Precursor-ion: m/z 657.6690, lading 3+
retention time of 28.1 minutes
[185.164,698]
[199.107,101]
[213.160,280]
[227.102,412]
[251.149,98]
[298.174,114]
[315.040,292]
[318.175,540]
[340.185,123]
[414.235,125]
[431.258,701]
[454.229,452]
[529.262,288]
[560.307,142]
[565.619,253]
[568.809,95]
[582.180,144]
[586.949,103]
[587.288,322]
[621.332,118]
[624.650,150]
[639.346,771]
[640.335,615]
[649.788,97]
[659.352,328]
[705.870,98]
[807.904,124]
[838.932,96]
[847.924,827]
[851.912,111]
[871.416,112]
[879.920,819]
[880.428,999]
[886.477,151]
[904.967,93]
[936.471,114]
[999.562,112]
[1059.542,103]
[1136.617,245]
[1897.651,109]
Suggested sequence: VLGSGM(+15.99)HHHLQNNELLR (confidence 0.99)
Modified residues: oxidation on M6 | Chemical formula: C83H135N29O25S | Calculated monoisotopic mass: 1969.9905 Da | Mass error: -2.7 ppm | Share of listed intensity explained: 44% | Organism: Homo sapiens | Measured neutral mass: 1969.985 Da | Order not fixed by the main ion series: G3-S4, Q11-R17
Ion assignments: a2 = 185.164, b2 = 213.160, b5 = 414.235, y9-NH3++ = 560.307, y9++ = 568.809, y16+++ = 624.650, y11++ = 705.870, y13++ = 807.904, y15-CH4SO++ = 847.924, y15-NH3++ = 871.416, y15++ = 879.920, y15++ 13C = 880.428, y7 = 886.477, y16++ = 936.471, y8 = 999.562, y9 = 1136.617

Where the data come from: Source organism: Homo sapiens. Fragmentation was carried out by HCD.